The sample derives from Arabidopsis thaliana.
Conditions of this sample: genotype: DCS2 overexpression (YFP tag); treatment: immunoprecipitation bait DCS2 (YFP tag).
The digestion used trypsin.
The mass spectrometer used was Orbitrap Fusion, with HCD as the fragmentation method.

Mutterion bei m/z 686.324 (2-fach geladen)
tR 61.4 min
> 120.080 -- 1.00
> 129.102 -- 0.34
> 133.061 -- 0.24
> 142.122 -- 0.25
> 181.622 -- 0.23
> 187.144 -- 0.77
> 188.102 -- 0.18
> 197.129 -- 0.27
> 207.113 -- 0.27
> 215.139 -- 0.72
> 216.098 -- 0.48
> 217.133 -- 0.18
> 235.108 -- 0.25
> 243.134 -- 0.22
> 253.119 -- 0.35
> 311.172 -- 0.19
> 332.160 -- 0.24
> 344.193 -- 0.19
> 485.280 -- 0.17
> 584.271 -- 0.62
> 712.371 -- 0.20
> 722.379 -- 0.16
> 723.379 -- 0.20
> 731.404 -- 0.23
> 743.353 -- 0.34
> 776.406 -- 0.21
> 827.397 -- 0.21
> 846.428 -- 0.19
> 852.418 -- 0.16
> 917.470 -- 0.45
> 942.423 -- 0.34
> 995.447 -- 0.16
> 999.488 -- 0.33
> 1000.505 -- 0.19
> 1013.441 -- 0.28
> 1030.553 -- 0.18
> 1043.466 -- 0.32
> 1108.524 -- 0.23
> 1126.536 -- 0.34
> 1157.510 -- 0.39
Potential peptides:
1) ITNTDDKPFSFS 99%
Mods: none; Molecular formula: C61H90N14O22; Calculated monoisotopic mass: 1370.6354 Da; Cleavages seen: 7 of 11; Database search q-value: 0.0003; Order not shown by the fragments: I1-T2, P8-S10, F11-S12
Explained peaks:
  120.080 immonium F
  187.144 a(2)
  188.102 int(TN-CO)
  197.129 b(2)-H2O
  215.139 b(2)
  216.098 int(TN)
  235.108 y(2)-H2O
  253.119 y(2)
  311.172 b(3)-H2O
  332.160 int(PFS)
  584.271 y(5)
  712.371 y(6)
  827.397 y(7)
  942.423 y(8)
  1043.466 y(9)
  1157.510 y(10)